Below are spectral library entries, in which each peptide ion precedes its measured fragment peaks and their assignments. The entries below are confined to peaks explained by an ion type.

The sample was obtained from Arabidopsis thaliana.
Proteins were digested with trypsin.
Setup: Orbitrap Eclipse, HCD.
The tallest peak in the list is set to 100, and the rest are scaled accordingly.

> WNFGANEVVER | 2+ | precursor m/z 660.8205
120.080 31 Imm-F
158.092 17 y1-NH3
159.091 100 Imm-W
175.118 46 y1
284.103 78 b2-NH3
301.128 44 b2
502.298 25 y4
745.381 28 y6
816.421 26 y7
873.439 74 y8
1020.510 95 y9
1134.554 39 y10
Posterior probability: 0.99

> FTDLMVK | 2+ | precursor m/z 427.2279
84.080 4 Imm-K-NH3
86.096 10 Imm-L/I
104.052 5 Imm-M
120.080 100 Imm-F
129.102 6 y1-H2O
130.086 5 y1-NH3
147.112 11 y1
201.123 2 internal DL-CO
221.128 15 a2
229.118 8 internal DL
231.114 2 b2-H2O
245.132 2 internal LM
246.180 13 y2
249.124 3 b2
330.165 13 internal TDL
360.158 9 internal DLM
364.149 2 b3
377.221 8 y3
461.206 5 internal TDLM
490.305 7 y4
605.334 12 y5
688.363 2 y6-H2O
706.380 18 y6
Posterior probability: 0.99